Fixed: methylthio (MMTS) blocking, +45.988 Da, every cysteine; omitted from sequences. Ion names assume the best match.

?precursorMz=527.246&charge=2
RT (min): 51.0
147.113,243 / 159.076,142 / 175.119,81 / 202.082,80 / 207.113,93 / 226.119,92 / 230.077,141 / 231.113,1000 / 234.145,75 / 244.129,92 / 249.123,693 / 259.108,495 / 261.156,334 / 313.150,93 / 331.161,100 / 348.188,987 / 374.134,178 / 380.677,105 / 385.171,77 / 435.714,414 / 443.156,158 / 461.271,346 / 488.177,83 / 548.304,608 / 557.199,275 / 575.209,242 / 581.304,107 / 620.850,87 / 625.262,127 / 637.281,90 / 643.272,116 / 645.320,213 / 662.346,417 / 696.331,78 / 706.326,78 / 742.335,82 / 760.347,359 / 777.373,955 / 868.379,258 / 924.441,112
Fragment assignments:
| m/z | ion |
|---|---|
| 147.11 | y(1) +K |
| 261.16 | y(2) +N |
| 348.19 | y(3) +S |
| 461.27 | y(4) +L |
| 548.30 | y(5) +S |
| 662.35 | y(6) +N |
| 777.37 | y(7) +D |
| 924.44 | y(8) +F |
| 244.13 | y(2)-NH3 |
| 331.16 | y(3)-NH3 |
| 645.32 | y(6)-NH3 |
| 760.35 | y(7)-NH3 |
| 380.68 | y(7)-NH3²⁺ |
| 259.11 | b(2)-H2O |
| 374.13 | b(3)-H2O |
| 488.18 | b(4)-H2O |
| 575.21 | b(5)-H2O |
| 249.12 | a(2) |
| 202.08 | internal NS |
| 230.08 | internal DN |
Assignment: EFDNSLSNK
Probability: 99%
Lower-ranked matches: none in contention
Backbone bonds with an ion: 8 of 8; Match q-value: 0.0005; Protein's organism: Mus musculus; Residues the ladder does not order: none

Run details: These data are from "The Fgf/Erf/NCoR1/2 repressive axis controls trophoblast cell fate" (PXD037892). Origin (species): Mus musculus. Experimental condition: strain: TSGFP trophoblast stem cell line; material: trophoblast stem cells; genotype: Tbl1x-3xFlag overexpression; treatment: PD0325901; dose: 3 µM; extract: anti-FLAG co-immunoprecipitation of nuclear extract, on-bead digest; method: Orbitrap Fusion Lumos. Enzyme: trypsin. Fragmented using HCD.